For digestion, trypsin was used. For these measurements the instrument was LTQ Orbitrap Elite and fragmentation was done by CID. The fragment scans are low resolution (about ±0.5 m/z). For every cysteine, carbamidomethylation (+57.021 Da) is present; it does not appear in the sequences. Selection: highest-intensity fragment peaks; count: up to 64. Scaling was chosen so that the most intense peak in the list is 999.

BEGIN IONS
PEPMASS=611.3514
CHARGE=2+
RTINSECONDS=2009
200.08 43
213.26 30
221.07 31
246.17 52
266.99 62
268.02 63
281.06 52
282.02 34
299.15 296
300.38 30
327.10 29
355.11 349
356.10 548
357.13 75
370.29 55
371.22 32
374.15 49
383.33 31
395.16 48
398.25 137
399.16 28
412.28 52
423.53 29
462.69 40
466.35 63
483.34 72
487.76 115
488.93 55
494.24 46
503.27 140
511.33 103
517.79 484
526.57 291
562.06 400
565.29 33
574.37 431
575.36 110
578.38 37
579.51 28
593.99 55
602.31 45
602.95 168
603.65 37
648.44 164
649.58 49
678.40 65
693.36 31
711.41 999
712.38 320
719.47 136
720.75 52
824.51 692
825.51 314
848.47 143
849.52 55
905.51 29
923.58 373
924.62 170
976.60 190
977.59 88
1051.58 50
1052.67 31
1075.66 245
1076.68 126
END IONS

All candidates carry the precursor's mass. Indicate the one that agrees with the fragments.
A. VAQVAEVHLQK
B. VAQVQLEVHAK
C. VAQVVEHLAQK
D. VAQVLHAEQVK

VAQVLHAEQVK, candidate D. Matching b and y ions: 10 for A, 12 for B, 10 for C and 22 for D.

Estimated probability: 99%
Fragment matches: y6 711.41, y7 824.51, y6^2+ 356.10, y5 574.37, y10^2+ 562.06, y8 923.58, y6 13C 712.38, y7 13C 825.51, b3 299.15, y9^2+ 526.57, b10 1075.66, b9 976.60, y8 13C 924.62, b6 648.44, b8 848.47, y4 503.27, b4 398.25, b7 719.47, b10 13C 1076.68, y5 13C 575.36, b5 511.33, b9 13C 977.59, a5 483.34, a4 370.29, b8 13C 849.52, y2 246.17, y9 1051.58, y3 374.15, b6 13C 649.58, b5-NH3 494.24, y6-H2O 693.36, y9 13C 1052.67, y8-H2O 905.51, b4 13C 399.16